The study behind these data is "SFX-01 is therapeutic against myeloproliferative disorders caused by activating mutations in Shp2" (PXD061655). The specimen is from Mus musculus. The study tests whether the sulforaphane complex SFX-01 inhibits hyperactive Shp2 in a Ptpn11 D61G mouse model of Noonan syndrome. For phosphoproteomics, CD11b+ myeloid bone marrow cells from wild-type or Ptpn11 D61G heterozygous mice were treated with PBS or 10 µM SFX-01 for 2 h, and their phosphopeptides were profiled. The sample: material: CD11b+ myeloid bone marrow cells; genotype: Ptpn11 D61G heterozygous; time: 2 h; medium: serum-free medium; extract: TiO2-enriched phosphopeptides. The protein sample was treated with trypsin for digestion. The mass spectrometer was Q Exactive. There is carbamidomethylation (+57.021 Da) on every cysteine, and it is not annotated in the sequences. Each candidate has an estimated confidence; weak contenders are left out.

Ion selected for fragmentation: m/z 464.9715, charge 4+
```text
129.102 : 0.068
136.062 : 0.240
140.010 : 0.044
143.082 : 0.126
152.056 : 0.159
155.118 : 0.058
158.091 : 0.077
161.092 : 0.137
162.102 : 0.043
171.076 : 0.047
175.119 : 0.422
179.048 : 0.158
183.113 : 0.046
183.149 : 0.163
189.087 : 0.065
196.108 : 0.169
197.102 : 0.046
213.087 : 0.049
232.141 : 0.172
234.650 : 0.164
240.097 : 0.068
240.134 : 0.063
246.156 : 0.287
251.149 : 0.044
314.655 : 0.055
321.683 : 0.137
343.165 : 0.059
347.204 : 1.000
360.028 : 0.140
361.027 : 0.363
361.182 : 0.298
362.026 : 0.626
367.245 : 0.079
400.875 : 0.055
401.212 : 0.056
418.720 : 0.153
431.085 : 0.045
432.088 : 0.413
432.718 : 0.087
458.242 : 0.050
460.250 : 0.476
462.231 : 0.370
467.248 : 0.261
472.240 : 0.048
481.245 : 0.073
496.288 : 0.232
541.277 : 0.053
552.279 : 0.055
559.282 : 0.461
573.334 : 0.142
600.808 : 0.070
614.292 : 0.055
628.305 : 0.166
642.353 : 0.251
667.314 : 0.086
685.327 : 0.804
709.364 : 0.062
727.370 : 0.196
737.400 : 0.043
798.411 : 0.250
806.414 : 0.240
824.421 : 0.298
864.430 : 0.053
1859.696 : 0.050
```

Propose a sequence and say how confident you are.
PLREPGSSHLGS(ph)PDTAR
Confidence: 99%

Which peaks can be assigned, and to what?
347.20 y3
685.33 y7-H3PO4
559.28 y5
175.12 y1
462.23 y4
824.42 b8
246.16 y2
798.41 y8-H3PO4
806.41 b8-H2O
496.29 b4
628.31 y6-H3PO4
183.15 a2
367.25 b3
158.09 y1-NH3
481.25 b9^2
600.81 b12-H3PO4^2
240.13 b4-NH3^2
343.17 y7-H3PO4^2
314.66 y6-H3PO4^2
541.28 y5-H2O
213.09 PD internal
472.24 b9-H2O^2
251.15 HL internal
737.40 b7

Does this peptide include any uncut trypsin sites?
The missed-cleavage count is 1, with no cut after R3.

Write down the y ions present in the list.
y1, y2, y3, y4 and y5.

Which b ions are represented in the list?
b3, b4, b7, b8 and b9.